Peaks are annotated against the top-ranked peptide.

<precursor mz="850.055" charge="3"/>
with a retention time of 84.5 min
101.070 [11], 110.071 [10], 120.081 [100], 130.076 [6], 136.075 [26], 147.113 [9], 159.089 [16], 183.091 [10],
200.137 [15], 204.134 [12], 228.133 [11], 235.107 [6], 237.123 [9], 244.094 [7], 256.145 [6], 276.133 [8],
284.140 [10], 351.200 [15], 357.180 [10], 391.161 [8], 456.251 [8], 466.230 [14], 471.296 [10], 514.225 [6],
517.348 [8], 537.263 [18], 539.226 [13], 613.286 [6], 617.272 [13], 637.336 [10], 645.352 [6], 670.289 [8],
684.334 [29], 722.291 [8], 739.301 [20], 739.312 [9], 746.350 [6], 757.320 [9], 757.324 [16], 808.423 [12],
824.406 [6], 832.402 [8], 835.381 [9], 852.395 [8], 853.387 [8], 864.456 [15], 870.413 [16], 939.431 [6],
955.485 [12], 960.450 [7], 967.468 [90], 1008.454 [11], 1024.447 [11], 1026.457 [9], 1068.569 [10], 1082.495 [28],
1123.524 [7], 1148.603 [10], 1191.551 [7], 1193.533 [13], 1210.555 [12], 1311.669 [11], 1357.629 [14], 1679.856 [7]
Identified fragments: 147.113 = y1; 204.134 = y2; 351.200 = y3; 466.230 = y4; 537.263 = y5; 684.334 = y6; 967.468 = y8; 1082.495 = y9; 1210.555 = y10; 1357.629 = y11; 670.289 = b6; 757.324 = b7; 870.413 = b8; 1191.551 = b11; 1193.533 = y10-NH3; 539.226 = b5-NH3; 739.312 = b7-H2O; 852.395 = b8-H2O; 853.387 = b8-NH3; 939.431 = b9-H2O; 1026.457 = b10-H2O; 101.070 = a1; 235.107 = SF internal; 244.094 = QD internal; 256.145 = PW-CO internal; 276.133 = FQ internal; 284.140 = PW internal; 391.161 = FQD internal; 617.272 = PWFAD internal; 120.081 = immonium F; 159.089 = immonium W
Sequence: QNQNANSLSSFFQDPWFADFGK, very strong
Modified residues: none; Molecular formula: C116H158N30O36; Calculated monoisotopic mass: 2547.1455 Da; Intensity explained: 62%; Bond coverage: 13 of 21; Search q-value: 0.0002; Observed mass: 2547.143 Da; Stretches of unproven order: Q1-N6, S9-F11, P15-W16

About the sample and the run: Proteolytic enzyme: trypsin.